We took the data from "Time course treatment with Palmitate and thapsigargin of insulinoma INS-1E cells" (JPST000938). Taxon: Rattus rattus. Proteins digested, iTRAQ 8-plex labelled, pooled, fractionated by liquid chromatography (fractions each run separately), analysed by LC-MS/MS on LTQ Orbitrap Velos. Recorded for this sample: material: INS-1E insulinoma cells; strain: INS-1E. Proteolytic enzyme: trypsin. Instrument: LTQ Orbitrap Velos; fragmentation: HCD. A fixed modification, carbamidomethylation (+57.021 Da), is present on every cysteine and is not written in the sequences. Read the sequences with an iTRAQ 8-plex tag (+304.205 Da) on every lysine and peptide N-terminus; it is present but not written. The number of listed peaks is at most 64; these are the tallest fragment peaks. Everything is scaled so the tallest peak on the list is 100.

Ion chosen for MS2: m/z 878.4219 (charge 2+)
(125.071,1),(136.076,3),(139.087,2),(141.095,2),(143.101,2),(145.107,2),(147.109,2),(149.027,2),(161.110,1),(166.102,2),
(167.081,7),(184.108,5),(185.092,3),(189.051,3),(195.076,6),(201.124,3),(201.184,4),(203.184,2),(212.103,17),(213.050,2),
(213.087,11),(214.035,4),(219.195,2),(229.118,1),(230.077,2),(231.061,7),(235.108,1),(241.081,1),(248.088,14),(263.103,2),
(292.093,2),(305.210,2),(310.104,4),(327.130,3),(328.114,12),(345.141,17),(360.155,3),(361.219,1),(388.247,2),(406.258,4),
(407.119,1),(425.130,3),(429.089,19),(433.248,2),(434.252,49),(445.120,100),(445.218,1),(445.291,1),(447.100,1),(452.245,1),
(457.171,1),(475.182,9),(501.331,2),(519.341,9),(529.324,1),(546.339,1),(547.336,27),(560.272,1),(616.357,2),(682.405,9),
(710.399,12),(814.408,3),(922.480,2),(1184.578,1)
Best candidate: ELYPDFDLNPND
P(correct): 99%
PTMs: only the fixed ones
Intensity explained: 54%
Stretches of unproven order: P4-D5, F6-D7, L8-N9, N11-D12
Fragment assignments: 248.09 = y_2; 345.14 = y_3; 434.25 = b_1; 547.34 = b_2; 710.40 = b_3; 922.48 = b_5; 1184.58 = b_7; 230.08 = y_2-18; 231.06 = y_2-17; 327.13 = y_3-18; 328.11 = y_3-17; 529.32 = b_2-18; 406.26 = a_1; 519.34 = a_2; 682.41 = a_3; 184.11 = internal NP-28; 185.09 = internal PD-28; 201.12 = internal DL-28; 212.10 = internal NP; 213.09 = internal PD; 229.12 = internal DL; 235.11 = internal DF-28; 263.10 = internal DF; 360.16 = internal PDF; 475.18 = internal PDFD; 136.08 = immonium Y; 305.21 = cleaved tag